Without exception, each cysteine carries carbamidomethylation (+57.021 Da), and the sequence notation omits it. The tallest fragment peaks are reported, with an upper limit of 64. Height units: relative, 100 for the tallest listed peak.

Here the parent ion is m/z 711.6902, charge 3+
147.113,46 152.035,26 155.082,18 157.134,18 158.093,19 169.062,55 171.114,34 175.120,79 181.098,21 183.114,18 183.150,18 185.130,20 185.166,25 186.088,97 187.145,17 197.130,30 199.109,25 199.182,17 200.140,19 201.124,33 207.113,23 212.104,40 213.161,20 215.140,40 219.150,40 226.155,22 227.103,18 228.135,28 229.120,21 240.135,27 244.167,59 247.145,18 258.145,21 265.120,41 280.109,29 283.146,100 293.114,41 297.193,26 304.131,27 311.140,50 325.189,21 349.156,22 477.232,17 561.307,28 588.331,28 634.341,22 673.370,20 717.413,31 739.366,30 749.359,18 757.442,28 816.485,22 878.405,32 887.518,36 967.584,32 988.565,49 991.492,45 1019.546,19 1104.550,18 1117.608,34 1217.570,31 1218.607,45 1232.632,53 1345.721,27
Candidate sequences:
1) GQYFYELDETAVRPGYPK - 99%
Modified residues: none
Mass error: +12.8 ppm
Intensity explained: 30%
Bond coverage: 12 of 17
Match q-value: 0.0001
Protein's organism: Cavia porcellus
Neutral mass: 2132.049 Da
Assignments:
y1 +K: 147.11
y2 +P: 244.17
y5 +PGY: 561.31
y6 +R: 717.41
y7 +V: 816.49
y8 +A: 887.52
y9 +T: 988.57
y10 +E: 1117.61
y11 +D: 1232.63
y12 +L: 1345.72
y12++: 673.37
b2 +GQ: 186.09
b3 +Y: 349.16
y2-H2O: 226.16
b2-NH3: 169.06
a2: 158.09

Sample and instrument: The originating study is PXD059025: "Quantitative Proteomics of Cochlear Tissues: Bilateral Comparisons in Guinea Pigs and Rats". Species listed for the study: Rattus norvegicus and Cavia porcellus. Conditions of this sample: run type: fraction series; material: cochlea (whole tissue); health: healthy; extract: SDS-PAGE in-gel trypsin digest; fraction: gel slice 4. Proteins were cut into peptides with trypsin. Spectra were recorded on Q Exactive using HCD fragmentation.